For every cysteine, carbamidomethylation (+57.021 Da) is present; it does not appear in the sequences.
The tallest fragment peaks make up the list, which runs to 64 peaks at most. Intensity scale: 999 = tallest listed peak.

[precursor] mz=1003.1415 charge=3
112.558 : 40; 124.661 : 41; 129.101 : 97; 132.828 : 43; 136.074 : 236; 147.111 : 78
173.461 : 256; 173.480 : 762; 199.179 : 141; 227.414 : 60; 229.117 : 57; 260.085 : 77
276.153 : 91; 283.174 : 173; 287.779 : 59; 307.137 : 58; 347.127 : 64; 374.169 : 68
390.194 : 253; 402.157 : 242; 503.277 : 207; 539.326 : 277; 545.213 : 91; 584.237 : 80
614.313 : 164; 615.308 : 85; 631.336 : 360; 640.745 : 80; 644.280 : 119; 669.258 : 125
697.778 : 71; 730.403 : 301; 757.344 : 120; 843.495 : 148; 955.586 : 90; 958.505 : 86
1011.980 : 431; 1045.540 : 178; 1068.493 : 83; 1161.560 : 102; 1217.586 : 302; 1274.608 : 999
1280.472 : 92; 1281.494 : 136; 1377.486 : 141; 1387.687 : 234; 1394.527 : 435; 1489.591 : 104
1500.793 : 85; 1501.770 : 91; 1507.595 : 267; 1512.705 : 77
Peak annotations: y1 +K 147.11; y2 +E 276.15; y3 +N 390.19; y4 +L 503.28; y5 +Q 631.34; y6 +V 730.40; y7 +L 843.50; y8 +D 958.51; y9 +S 1045.54; y11 +GD 1217.59; y12 +G 1274.61; y13 +I 1387.69; y14 +L 1500.79; b8 669.26; b15 1280.47; b17 +GG 1394.53; b18 +I 1507.60; y1-H2O 129.10; y5-NH3 614.31; y24-NH3 2+ 1161.56; b18-H2O 1489.59; internal DL 229.12; internal GDS 260.09; imm. Y 136.07
Rank 1: GGYGGGYGGGYGGGYGGILIGGDSDLVQLNEK, probability 0.99
Modified residues: none
Chemical formula: C132H195N35O46
Calculated mass: 3006.3995 Da
Mass error: +1.0 ppm
Intensity explained: 56%
Bond coverage: 16 of 31
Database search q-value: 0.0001
Measured neutral mass: 3006.403 Da

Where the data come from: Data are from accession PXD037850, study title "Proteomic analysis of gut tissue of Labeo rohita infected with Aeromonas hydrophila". The sample analysed here came from Labeo rohita. Sample conditions: material: intestine tissue; treatment: vehicle (PBS injection); time: 48 hours post infection. Digest: trypsin. Instrument and fragmentation method: Orbitrap Fusion, HCD.